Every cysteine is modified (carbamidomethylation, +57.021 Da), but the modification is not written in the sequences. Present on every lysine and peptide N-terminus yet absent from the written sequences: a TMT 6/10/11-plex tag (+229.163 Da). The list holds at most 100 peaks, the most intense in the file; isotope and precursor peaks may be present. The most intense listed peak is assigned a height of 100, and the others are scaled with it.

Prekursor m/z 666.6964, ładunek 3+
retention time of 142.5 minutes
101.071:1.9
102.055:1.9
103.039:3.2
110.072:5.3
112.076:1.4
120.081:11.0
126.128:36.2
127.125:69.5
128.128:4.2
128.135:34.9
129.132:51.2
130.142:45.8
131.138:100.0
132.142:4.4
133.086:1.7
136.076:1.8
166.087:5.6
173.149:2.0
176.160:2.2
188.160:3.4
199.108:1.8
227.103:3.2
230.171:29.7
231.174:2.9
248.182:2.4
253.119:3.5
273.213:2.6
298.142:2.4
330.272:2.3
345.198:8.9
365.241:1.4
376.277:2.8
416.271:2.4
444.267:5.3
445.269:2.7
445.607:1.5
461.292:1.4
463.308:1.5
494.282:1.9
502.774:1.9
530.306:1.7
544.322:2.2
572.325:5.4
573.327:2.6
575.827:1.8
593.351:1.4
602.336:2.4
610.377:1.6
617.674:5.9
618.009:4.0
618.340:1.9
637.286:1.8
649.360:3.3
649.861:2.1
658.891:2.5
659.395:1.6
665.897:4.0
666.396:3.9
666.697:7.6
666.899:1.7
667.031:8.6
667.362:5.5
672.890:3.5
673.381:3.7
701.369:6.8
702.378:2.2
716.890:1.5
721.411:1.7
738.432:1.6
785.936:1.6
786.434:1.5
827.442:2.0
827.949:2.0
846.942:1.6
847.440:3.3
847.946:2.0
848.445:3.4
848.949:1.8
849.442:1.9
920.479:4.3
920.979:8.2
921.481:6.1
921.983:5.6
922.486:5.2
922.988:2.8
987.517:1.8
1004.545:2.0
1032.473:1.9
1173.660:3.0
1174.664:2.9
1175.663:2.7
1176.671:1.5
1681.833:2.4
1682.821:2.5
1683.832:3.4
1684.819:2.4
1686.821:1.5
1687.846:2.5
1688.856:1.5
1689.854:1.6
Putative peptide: DVQEFRKPEASSF
Confidence: 0.99
Mods: only the fixed ones | Elemental formula: C84[13C]8H142N20[15N]2O27 | Precursor error: +2.5 ppm | Intensity explained: 76% | Taxon: Mus musculus | Neutral mass: 1997.067 Da | Specificity: one end was not made by the enzyme | Order not shown by the fragments: P8-S11
Peak labels: imm Q at 101.07, imm E at 102.06, imm F at 120.08, tag reporter at 126.13, tag reporter at 127.13, tag reporter at 128.13, tag reporter at 128.14, tag reporter at 129.13, tag reporter at 130.14, tag reporter at 131.14, tag reporter M+1 at 132.14, y1 at 166.09, whole tag at 230.17, whole tag M+1 at 231.17, y2 at 253.12, internal-PEA at 298.14, b1 at 345.20, a2 at 416.27, b2 at 444.27, b2 M+1 at 445.27, b6++ at 502.77, b3 at 572.33, b3 M+1 at 573.33, y8++ at 575.83, y6 at 637.29, y9++ at 649.36, y9++ M+1 at 649.86, precursor+++ at 666.70, precursor+++ M+1 at 667.03, precursor+++ M+2 at 667.36, b7-NH3++ at 672.89, b4 at 701.37, b4 M+1 at 702.38, b8-NH3++ at 721.41, b9-NH3++ at 785.94, b9-NH3++ M+1 at 786.43, y12++ at 827.44, y12++ M+1 at 827.95, b5 at 848.45, b5 M+1 at 849.44, b6-NH3 at 987.52, b6 at 1004.55

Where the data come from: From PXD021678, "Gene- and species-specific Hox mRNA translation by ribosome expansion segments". The origin of the sample is Mus musculus. The study asks how a stem-loop in the 5' UTR of mouse Hoxa9 mRNA recruits ribosomes through rRNA expansion segment ES9S. RNA-protein complexes were pulled down with 4xS1m-aptamer fusion RNAs (Hoxa9 elements P3 and P4 in C3H/10T1/2 cell lysate; Hoxa9 IRES180 and an unrelated viral IRES in E11.5 embryo lysate) against an aptamer-only control, and quantified by TMT 6plex. Conditions of this sample: strain: C3H/10T1/2; material: cell lysate; extract: 4xS1m aptamer RNA pulldown, RNase A eluate. enzyme=trypsin. MS/MS on LTQ Orbitrap Elite, fragmentation by HCD.